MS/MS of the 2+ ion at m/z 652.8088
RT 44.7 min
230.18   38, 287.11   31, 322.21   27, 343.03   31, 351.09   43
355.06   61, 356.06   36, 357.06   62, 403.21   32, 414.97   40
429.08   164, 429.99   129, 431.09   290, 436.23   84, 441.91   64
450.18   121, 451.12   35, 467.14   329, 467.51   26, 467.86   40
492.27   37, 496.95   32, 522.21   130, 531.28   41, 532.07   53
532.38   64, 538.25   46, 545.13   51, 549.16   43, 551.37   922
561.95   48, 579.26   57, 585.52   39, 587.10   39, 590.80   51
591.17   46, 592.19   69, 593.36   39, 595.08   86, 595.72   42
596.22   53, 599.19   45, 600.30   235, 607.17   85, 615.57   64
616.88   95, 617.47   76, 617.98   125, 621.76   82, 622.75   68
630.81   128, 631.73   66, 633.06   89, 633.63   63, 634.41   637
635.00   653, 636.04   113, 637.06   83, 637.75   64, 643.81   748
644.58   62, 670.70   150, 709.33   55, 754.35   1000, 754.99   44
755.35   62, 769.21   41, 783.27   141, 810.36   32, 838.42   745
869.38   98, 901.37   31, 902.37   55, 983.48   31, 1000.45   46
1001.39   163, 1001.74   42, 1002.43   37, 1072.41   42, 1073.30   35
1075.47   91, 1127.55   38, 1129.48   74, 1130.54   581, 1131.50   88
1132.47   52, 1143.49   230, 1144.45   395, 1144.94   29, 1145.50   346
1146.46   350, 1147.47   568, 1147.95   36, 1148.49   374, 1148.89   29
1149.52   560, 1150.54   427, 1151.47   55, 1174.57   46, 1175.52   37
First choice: [+304.2071]-MDSAEYER
Match confidence: confident
Formula: C48[13C]7H86N12[15N]2O20S
Calculated monoisotopic mass: 1303.6039 Da
Precursor mass error: -0.7 ppm
Intensity explained: 35%
Bond coverage: 6 of 7
Order not fixed by the main ion series: S3-A4
Matched peaks: 754.35 y6, 551.37 b2, 643.81 precursor-H2O(2+), 838.42 b5, 1130.54 b7, 467.14 y3, 1001.39 b6, 450.18 y3-NH3, 869.38 y7, 1131.50 b7 M+1, 436.23 b1, 579.26 y4-NH3, 709.33 b4, 451.12 y3-NH3 M+1, 287.11 y2-NH3, 983.48 b6-H2O

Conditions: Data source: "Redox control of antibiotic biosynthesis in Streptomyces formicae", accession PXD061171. This sample is of Streptomyces formicae origin. Sample details: material: whole-cell biomass; medium: SFM agar; time: 5 days growth. Proteins were proteolysed with trypsin. Instrument: Orbitrap Eclipse (fragmentation by CID). Fragment masses are of low resolution, good to about 0.5 m/z.